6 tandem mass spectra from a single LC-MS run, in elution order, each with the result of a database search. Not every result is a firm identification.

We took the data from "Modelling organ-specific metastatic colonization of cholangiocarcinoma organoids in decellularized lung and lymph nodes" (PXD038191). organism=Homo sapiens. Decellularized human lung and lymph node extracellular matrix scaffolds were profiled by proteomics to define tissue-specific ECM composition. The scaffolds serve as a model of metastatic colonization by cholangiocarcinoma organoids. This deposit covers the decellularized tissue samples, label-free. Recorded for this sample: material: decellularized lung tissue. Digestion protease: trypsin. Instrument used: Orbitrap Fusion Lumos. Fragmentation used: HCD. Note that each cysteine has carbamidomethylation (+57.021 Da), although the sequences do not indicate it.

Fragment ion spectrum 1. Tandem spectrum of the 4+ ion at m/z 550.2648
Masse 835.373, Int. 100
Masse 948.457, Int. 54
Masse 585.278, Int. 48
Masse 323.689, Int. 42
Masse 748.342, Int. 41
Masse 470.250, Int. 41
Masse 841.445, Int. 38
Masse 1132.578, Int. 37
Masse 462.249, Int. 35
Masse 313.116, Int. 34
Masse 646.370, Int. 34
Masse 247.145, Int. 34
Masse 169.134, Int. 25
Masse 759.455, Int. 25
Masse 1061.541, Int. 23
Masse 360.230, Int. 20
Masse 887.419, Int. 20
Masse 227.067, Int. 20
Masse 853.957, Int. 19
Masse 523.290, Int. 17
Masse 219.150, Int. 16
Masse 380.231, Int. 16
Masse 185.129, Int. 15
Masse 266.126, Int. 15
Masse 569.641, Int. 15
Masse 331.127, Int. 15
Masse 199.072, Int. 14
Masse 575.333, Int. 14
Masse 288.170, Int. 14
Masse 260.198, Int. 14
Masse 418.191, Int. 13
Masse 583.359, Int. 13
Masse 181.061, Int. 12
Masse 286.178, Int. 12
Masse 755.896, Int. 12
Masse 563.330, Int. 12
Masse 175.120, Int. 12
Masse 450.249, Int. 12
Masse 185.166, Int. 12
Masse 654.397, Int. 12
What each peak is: y1 = 175.12 | int(IA) = 185.13 | b2-H2O = 227.07 | int(GAH) = 266.13 | y7^2 = 418.19 | int(PVGAH) = 462.25 | y4 = 470.25 | y16^3 = 569.64 | int(PVGAHI) = 575.33 | y5 = 585.28 | y6 = 748.34 | y14^2 = 755.90 | y7 = 835.37 | y16^2 = 853.96 | y8 = 948.46 | y9 = 1061.54 | y10 = 1132.58
Match: EN(+0.98)SCPVGAHIAILSYN(+0.98)SHAR
Reliability: 85%
Competing matches: -

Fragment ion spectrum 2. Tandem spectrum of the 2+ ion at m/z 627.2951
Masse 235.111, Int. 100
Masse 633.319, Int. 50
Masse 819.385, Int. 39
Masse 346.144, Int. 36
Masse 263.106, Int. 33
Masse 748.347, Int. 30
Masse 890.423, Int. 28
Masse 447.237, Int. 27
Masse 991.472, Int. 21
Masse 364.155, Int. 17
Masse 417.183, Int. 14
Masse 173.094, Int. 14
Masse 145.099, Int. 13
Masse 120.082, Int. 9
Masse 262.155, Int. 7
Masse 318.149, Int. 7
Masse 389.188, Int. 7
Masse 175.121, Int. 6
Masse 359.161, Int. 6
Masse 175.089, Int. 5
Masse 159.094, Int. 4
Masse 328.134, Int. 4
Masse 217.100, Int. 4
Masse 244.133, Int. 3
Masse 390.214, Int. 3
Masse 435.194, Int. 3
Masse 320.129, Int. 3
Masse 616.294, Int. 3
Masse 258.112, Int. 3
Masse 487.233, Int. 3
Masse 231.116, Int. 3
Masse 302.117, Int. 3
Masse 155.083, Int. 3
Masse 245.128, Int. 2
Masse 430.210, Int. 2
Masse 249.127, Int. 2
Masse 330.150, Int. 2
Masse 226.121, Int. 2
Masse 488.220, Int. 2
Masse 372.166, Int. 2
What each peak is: immonium F = 120.08 | int(TA-CO) = 145.10 | int(TA-H2O) = 155.08 | immonium W = 159.09 | int(TA) = 173.09 | y1 = 175.12 | int(TAA-H2O) = 226.12 | int(FT-H2O) = 231.12 | a2 = 235.11 | int(TAA) = 244.13 | y2-NH3 = 245.13 | int(FT) = 249.13 | int(AAD) = 258.11 | y2 = 262.16 | b2 = 263.11 | int(DW) = 302.12 | b3-H2O = 346.14 | int(TAAD) = 359.16 | b3 = 364.16 | y3 = 390.21 | b4-H2O = 417.18 | y4-NH3 = 430.21 | b4 = 435.19 | y4 = 447.24 | y9-H2O^2 = 487.23 | b5-H2O = 488.22 | y5-NH3 = 616.29 | y5 = 633.32 | y6 = 748.35 | y7 = 819.39 | y8 = 890.42 | y9 = 991.47
Match: N(+0.98)FTAADWGQSR
Reliability: 90%
Competing matches: -

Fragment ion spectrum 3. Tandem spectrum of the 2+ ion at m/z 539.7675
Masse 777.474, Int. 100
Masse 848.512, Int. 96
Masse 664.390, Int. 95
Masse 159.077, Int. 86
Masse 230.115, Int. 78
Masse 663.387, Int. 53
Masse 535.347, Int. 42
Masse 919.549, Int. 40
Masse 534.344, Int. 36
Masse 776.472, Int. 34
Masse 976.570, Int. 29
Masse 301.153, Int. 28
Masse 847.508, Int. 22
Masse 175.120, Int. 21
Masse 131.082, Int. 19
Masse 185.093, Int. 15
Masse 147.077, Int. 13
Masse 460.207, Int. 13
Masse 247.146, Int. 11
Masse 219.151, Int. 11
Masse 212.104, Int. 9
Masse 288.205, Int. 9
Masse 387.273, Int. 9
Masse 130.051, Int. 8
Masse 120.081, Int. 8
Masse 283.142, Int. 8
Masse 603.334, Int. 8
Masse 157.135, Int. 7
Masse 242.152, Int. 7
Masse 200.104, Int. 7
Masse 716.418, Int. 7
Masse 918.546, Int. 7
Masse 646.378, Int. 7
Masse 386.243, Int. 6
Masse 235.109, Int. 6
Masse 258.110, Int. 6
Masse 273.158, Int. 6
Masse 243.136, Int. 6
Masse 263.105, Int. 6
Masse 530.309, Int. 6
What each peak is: immonium F = 120.08 | y1-NH3 = 130.05 | y1 = 147.08 | a2 = 219.15 | b2 = 247.15 | y2-H2O = 258.11 | y4 = 460.21
Match: VFLQMPSEQ
Reliability: 55%
Competing matches: -

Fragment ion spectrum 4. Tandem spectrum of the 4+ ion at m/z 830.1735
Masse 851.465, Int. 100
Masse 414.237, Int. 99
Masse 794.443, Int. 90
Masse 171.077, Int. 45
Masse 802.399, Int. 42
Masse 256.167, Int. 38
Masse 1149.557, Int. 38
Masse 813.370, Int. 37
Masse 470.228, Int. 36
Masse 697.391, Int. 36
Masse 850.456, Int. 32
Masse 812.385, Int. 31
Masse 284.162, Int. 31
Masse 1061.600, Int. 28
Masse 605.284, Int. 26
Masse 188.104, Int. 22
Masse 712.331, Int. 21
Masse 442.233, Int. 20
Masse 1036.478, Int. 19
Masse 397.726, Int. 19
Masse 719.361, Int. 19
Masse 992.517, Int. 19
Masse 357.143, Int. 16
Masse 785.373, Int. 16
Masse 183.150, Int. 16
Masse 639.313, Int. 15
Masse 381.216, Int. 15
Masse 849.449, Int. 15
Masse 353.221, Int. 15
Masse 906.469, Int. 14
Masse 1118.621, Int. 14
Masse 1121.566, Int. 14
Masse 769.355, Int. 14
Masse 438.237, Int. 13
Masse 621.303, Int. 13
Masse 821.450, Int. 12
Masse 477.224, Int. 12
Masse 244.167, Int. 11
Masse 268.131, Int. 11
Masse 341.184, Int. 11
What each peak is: int(P(+15.99)G) = 171.08 | y2 = 244.17 | int(GPP(+15.99)) = 268.13 | y3-NH3 = 284.16 | int(GIP(+15.99)G) = 341.18 | b4 = 357.14 | int(PP(+15.99)GI) = 381.22 | y8^2 = 397.73 | y4 = 414.24 | a5 = 442.23 | b5 = 470.23 | y7 = 697.39 | y8 = 794.44 | y19^2 = 850.46 | y9 = 851.47 | y11 = 1061.60 | y12 = 1118.62
Match: GEP(+15.99)GIP(+15.99)GDQGLQGPP(+15.99)GIP(+15.99)GIGGPSGPIGPP(+15.99)GIP(+15.99)GPK
Reliability: 35%
Competing matches: -

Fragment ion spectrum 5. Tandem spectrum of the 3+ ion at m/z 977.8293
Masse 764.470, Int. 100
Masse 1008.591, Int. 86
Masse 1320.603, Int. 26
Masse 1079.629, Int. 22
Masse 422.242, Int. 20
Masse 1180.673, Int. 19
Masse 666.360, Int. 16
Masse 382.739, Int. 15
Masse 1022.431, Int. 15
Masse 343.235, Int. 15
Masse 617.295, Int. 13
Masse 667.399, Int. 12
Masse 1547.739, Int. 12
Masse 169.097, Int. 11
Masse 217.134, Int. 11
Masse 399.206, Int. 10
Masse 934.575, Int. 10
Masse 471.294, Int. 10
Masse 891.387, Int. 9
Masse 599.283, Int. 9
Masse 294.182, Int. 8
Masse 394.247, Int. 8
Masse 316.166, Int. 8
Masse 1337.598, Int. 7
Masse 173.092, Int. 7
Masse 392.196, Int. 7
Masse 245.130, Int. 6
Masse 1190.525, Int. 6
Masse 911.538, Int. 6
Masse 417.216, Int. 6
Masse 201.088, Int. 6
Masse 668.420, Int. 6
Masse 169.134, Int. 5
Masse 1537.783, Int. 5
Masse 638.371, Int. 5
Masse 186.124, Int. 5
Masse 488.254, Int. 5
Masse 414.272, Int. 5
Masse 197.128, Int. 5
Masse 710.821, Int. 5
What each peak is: b2-NH3 = 169.10 | int(PV-CO) = 169.13 | int(TA) = 173.09 | b2 = 186.12 | int(PV) = 197.13 | int(AE) = 201.09 | int(PF-CO) = 217.13 | int(PF) = 245.13 | int(PPV) = 294.18 | int(PAF) = 316.17 | y3 = 343.24 | y8^2 = 382.74 | y4 = 414.27 | int(PAFT) = 417.22 | int(PPVGA) = 422.24 | y5 = 471.29 | int(PAFTA) = 488.25 | b7 = 599.28 | int(PAFTAE) = 617.30 | b14-H2O^2 = 710.82 | y8 = 764.47 | b9 = 891.39 | y9 = 911.54 | y10 = 1008.59 | b10 = 1022.43 | y11 = 1079.63 | y12 = 1180.67 | b12 = 1190.53 | b13 = 1337.60
Match: GKN(+0.98)GGP(+15.99)AYEMPAFTAELTAPFPPVGAPVK
Reliability: 98%
Competing matches: -

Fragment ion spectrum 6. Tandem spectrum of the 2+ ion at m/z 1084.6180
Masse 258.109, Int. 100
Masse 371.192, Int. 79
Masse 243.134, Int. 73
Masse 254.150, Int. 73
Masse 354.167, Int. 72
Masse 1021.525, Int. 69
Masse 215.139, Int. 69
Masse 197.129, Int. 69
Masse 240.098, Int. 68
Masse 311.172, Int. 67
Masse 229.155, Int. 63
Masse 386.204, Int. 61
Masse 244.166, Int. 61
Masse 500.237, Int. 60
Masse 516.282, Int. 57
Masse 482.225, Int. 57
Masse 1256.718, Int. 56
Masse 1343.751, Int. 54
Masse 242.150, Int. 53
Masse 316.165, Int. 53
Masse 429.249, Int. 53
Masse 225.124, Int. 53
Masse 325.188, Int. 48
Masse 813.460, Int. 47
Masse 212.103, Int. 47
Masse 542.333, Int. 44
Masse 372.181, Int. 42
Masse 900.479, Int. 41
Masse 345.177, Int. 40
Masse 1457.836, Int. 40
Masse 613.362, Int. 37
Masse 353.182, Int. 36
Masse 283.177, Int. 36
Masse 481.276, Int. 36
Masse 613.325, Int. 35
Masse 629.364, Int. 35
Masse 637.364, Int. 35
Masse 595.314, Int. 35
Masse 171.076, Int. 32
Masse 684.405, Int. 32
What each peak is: a2 = 215.14 | b2-H2O = 225.12 | b2 = 243.13 | y2 = 244.17 | int(PAF) = 316.17 | int(LEQ-H2O) = 353.18 | b3-H2O = 354.17 | int(LEQ) = 371.19 | b3 = 372.18 | int(PAFI) = 429.25 | b4-H2O = 482.23 | b4 = 500.24 | int(PAFIL) = 542.33 | b5-H2O = 595.31 | b5 = 613.33 | y12 = 1256.72 | y13 = 1343.75
Match: ELEQIVLSPAFILAAESLPK
Reliability: 90%
Competing matches: -